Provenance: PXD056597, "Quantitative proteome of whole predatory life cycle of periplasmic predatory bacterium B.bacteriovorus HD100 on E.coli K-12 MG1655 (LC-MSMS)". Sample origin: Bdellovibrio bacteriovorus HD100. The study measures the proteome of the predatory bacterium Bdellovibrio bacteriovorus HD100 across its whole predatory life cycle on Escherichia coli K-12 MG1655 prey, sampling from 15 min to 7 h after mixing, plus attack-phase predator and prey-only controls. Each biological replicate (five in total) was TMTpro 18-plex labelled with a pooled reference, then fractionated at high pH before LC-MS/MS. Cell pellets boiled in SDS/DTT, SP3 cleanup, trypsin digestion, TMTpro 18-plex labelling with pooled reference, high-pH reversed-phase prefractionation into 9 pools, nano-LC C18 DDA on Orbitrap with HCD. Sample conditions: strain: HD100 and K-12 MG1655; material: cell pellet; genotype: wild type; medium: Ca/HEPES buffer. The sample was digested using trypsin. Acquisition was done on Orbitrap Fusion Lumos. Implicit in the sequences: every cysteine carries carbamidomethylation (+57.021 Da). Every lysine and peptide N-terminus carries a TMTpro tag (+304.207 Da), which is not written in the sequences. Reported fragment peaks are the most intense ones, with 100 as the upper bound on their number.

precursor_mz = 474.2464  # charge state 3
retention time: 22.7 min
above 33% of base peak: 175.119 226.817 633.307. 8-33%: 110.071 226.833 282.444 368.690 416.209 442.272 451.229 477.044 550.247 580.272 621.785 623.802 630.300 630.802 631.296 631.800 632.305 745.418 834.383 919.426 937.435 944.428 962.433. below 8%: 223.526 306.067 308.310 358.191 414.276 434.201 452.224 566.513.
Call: HQDREFER 0.99
Formula: C54[13C]7H94N18[15N]2O19
Monoisotopic mass: 1419.7180 Da
Error: -0.4 ppm
Order not fixed by the main ion series: Q2-D3, F6-E7
What each peak is: 175.119 y1; 451.229 y3; 580.272 y4; 368.690 y5++; 442.272 b1; 434.201 y3-NH3; 962.433 y7-NH3; 414.276 a1; 110.071 imm H